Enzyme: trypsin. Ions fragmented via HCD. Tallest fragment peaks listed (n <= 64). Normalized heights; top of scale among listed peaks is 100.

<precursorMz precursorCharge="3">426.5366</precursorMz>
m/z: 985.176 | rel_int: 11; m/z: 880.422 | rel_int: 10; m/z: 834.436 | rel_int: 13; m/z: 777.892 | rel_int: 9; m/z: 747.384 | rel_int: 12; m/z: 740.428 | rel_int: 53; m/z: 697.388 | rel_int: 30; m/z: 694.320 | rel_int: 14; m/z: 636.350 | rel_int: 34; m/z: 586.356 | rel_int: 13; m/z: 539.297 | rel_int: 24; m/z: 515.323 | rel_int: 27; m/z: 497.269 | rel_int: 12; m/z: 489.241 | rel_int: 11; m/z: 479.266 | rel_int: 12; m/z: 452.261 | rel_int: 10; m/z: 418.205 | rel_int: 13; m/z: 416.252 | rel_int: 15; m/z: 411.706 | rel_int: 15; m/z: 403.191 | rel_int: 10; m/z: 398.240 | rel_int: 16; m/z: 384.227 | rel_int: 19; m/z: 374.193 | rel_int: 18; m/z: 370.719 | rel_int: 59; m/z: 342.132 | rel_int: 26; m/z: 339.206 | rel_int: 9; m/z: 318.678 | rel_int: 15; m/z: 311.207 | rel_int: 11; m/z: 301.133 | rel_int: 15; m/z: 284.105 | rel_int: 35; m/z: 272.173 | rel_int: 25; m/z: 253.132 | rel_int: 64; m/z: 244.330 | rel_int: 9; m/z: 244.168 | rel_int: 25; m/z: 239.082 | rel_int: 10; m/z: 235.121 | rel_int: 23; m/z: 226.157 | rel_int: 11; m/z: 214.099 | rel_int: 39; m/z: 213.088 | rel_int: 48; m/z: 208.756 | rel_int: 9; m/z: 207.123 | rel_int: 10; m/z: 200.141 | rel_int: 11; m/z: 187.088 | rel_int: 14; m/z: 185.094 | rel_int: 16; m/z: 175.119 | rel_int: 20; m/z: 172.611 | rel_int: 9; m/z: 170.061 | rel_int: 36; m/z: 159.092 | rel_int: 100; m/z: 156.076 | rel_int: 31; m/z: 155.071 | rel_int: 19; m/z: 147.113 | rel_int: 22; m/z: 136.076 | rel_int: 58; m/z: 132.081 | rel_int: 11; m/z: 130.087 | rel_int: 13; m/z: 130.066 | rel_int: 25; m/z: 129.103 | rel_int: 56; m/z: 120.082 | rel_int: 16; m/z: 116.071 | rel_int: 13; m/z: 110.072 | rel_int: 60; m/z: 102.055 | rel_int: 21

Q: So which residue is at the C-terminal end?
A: Histidine, H.

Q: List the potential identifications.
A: WNPDEPSAKPH (prob. 0.99)

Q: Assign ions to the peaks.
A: 159.092 imm(W); 253.132 y2; 110.072 imm(H); 284.105 b2-NH3; 636.350 y6; 156.076 y1; 342.132 internal PDE; 539.297 y5; 235.121 y2-H2O; 102.055 imm(E); 384.227 internal PSAK; 374.193 y7-H2O^2; 318.678 y6^2; 301.133 b2; 747.384 y7-H2O; 489.241 y9^2; 880.422 y8; 452.261 y4

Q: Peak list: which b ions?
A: b2.